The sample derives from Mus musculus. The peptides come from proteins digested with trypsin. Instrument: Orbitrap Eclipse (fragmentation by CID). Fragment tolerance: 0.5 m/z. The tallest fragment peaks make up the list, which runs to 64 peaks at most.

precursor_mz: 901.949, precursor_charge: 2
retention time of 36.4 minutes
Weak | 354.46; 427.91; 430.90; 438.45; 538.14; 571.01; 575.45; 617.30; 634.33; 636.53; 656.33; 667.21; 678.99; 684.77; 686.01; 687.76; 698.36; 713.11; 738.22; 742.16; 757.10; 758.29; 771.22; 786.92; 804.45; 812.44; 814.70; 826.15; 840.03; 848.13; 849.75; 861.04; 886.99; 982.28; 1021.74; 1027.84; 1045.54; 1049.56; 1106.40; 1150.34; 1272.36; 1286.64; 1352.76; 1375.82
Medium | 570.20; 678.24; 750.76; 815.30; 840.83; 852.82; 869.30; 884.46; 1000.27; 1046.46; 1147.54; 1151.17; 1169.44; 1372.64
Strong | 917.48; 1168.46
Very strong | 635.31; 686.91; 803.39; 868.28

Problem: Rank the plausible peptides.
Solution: (ac)-MEQPQTENPAPSK(tmtpro) - confident

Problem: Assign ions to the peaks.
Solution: y2 = 538.14, y3 = 635.31, y5 = 803.39, y6 = 917.48, y7 = 1046.46, y8 = 1147.54, y10 = 1372.64, y10^2 = 686.91, y11^2 = 750.76, y12^2 = 815.30, b5 = 656.33, b6 = 757.10, b8 = 1000.27, b10 = 1168.46, y3-H2O = 617.30, b7-H2O = 868.28, b8-H2O = 982.28, b10-H2O = 1150.34, y5 M+1 = 804.45, b10 M+1 = 1169.44

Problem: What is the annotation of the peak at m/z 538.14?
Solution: m/z 538.14 = y2; the last 2 residues (SK), charge 1+.

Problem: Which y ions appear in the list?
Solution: y2, y3, y5, y6, y7, y8, y10, y11 and y12.